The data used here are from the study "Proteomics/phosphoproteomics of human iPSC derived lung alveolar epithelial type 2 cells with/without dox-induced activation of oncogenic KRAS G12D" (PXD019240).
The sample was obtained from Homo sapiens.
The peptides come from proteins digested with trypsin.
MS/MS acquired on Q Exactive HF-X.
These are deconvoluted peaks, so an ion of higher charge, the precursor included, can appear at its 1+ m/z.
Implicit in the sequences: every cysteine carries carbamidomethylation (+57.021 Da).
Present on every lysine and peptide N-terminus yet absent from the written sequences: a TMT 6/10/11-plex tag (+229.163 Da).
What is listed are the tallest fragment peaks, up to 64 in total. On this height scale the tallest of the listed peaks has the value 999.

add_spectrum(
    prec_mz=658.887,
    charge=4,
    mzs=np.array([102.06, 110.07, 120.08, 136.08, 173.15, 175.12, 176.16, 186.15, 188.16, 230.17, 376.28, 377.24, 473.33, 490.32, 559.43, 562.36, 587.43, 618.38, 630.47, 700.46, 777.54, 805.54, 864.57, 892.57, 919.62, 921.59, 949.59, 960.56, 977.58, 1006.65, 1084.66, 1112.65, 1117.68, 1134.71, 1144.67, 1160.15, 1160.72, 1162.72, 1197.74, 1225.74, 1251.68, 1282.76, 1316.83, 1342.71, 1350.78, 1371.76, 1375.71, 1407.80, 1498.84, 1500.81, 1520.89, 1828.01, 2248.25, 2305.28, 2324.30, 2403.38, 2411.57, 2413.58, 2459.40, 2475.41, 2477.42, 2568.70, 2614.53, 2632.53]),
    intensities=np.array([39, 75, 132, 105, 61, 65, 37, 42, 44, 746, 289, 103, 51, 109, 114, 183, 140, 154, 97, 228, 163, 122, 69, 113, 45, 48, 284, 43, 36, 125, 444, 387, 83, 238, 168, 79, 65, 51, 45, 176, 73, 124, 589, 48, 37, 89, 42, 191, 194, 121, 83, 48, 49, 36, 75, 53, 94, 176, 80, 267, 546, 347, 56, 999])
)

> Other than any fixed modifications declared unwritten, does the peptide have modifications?
No.

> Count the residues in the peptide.
Residue count: 15.

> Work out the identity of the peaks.
y1 +K 376.28, y2 +W 562.36, y3 +K 919.62, y4 +S 1006.65, y5 +Q 1134.71, y7 +TD 1350.78, y8 +G 1407.80, y9 +L 1520.89, y12 +SGY 1828.01, b1 +K 587.43, b3 +AF 805.54, b4 +S 892.57, b5 +G 949.59, b6 +Y 1112.65, b7 +L 1225.74, b8 +G 1282.76, b10 +TD 1498.84, y5-NH3 1117.68, a1 559.43, a2 630.47, a3 777.54, a4 864.57, a5 921.59, a6 1084.66, a7 1197.74, p 2632.53, imm F 120.08, imm Y 136.08, whole tag 230.17

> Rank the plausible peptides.
KAFSGYLGTDQSKWK
Estimated confidence: 0.99

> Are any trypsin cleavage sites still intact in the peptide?
Count: 2. Location: after K1 and K13.

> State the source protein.
S-formylglutathione hydrolase (ESD, P10768), residues 186 to 200.

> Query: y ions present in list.
y1, y2, y3, y4, y5, y7, y8, y9 and y12.

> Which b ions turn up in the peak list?
b1, b3, b4, b5, b6, b7, b8 and b10.